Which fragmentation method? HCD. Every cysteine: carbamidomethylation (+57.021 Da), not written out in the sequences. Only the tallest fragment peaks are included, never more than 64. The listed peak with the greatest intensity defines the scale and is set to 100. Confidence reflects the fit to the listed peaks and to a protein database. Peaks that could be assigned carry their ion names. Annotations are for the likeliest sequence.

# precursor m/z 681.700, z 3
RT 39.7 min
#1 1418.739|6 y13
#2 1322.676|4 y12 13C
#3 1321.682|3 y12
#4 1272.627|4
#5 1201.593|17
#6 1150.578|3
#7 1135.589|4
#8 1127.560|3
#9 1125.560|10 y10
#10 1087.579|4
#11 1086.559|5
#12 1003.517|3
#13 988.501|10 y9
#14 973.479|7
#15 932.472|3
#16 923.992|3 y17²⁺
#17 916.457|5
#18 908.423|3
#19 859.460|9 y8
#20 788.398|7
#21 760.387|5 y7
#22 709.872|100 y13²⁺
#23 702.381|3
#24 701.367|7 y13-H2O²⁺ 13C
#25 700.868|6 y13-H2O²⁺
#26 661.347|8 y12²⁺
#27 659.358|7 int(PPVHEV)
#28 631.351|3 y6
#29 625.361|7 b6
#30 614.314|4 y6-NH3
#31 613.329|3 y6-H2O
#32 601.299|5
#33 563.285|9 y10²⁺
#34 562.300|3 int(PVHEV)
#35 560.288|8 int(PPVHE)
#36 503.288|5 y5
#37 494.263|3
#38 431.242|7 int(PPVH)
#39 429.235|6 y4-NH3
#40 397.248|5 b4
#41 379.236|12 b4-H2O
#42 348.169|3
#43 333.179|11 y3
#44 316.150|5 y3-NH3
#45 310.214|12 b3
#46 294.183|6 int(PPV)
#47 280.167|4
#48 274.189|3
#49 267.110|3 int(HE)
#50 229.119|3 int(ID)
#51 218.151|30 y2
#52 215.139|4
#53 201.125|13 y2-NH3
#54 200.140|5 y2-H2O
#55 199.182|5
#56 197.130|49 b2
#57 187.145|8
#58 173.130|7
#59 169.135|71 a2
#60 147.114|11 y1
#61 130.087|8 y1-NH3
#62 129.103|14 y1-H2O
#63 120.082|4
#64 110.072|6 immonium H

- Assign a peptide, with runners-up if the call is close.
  {"PVLSIDPPVHEVEQGIDAK": "near certain, 99%"}

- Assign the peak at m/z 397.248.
  m/z 397.248, ion b4, the first 4 residues (PVLS), charge 1+.

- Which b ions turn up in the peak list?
  b2, b3, b4 and b6.

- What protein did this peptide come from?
  Enhancer of mRNA-decapping protein 3 (EDC3, Q96F86), residues 438 to 456.

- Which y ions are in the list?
  y1, y2, y3, y5, y6, y7, y8, y9, y10, y12, y13 and y17.